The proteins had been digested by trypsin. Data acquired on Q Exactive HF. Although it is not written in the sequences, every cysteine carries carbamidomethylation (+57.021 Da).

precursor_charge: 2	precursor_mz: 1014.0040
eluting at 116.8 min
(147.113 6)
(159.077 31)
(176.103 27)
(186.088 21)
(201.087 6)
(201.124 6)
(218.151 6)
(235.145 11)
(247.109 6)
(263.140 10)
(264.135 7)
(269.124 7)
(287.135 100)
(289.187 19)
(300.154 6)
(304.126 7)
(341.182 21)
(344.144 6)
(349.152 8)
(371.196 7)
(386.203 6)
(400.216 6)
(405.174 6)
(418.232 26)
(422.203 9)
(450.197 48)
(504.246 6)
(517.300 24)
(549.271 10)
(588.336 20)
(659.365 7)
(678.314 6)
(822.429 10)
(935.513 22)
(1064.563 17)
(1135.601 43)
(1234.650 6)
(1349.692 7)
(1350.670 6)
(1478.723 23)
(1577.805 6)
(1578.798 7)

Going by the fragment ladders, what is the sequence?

Taking the precursor at m/z 1014.0040 with its charge of 2+, we get a neutral mass of 2025.993 Da.

The y-ion series, read from the C-terminus, with a start of 19.018 (water plus a proton):
y1 147.113: +128.095 = K
y2 218.151: +71.038 = A
y3 289.187: +71.036 = A
y4 418.232: +129.045 = E
y5 517.300: +99.068 = V
y6 588.336: +71.036 = A
y7 659.365: +71.029 = A
y8 822.429: +163.064 = Y
y9 935.513: +113.084 = L/I
y10 1064.563: +129.050 = E
y11 1135.601: +71.038 = A
y12 1234.650: +99.049 = V
y13 1349.692: +115.042 = D
y14 1478.723: +129.031 = E
y15 1577.805: +99.082 = V
From the last y ion to the whole peptide (MH+): 449.20 = a gap, left open

b-ion ladder, read starting at the N-terminus, from a single proton (1.007):
b2 159.077: +158.070 = perhaps A + S, or G + T (order unknown)
b3 287.135: +128.058 = Q
b4 450.197: +163.062 = Y
b5 549.271: +99.074 = V
b6 678.314: +129.043 = E

Putting the steps together: [158.070]QYVEDVAELYAAVEAAK. This is not a full sequence. Leu and Ile weigh the same, so both are written L.

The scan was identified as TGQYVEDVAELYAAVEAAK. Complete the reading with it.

The gap of 158.070 is TG, calculated 158.069.
Calculated mass 2025.990 Da; observed 2025.993 Da.

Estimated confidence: 0.99
Annotated peaks:
287.135 → b3
450.197 → b4
1135.601 → y11
159.077 → b2
418.232 → y4
517.300 → y5
1478.723 → y14
935.513 → y9
186.088 → int(GQ)
588.336 → y6
289.187 → y3
1064.563 → y10
235.145 → int(YV-28)
549.271 → b5
822.429 → y8
263.140 → int(YV)
422.203 → a4
349.152 → int(GQY)
269.124 → b3-18
659.365 → y7
371.196 → int(AAVE)
1578.798 → y15 isotope
1349.692 → y13
218.151 → y2
300.154 → int(VAE)
1577.805 → y15
201.124 → y2-17
1234.650 → y12
201.087 → int(AE)
147.113 → y1
678.314 → b6
344.144 → int(VED)
400.216 → y4-18